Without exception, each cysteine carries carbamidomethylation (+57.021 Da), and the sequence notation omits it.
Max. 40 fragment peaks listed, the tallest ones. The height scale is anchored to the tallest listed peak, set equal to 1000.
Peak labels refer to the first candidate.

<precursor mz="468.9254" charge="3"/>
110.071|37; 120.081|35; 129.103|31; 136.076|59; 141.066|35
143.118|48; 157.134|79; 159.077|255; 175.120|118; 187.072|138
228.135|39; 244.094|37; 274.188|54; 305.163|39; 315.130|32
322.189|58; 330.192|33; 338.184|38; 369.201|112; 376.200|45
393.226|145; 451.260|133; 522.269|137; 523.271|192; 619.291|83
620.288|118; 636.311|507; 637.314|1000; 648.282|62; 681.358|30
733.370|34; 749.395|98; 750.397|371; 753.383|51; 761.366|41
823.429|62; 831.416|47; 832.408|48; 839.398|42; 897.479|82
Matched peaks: 175.120 is y1; 897.479 is y9; 274.188 is y2; 143.118 is a2; 110.071 is imm(H)
Likeliest peptide: AVSLHPGVTPGDVR, 0.55 or other, 0.45
Observed mass: 1403.754 Da
Another precursor seems to contribute: DAINEAFR (2+), giving 187.072 is b2; 322.189 is y2; 393.226 is y3; 522.269 is y4; 636.311 is y5; 749.395 is y6

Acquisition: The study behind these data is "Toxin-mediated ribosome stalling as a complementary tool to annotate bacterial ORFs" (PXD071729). Origin (species): Mycobacterium tuberculosis H37Rv. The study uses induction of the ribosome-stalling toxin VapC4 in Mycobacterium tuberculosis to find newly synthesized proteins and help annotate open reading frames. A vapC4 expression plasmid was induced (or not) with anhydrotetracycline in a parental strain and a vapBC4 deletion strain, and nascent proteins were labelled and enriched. The digestion used trypsin. The peptides were measured on Orbitrap Eclipse.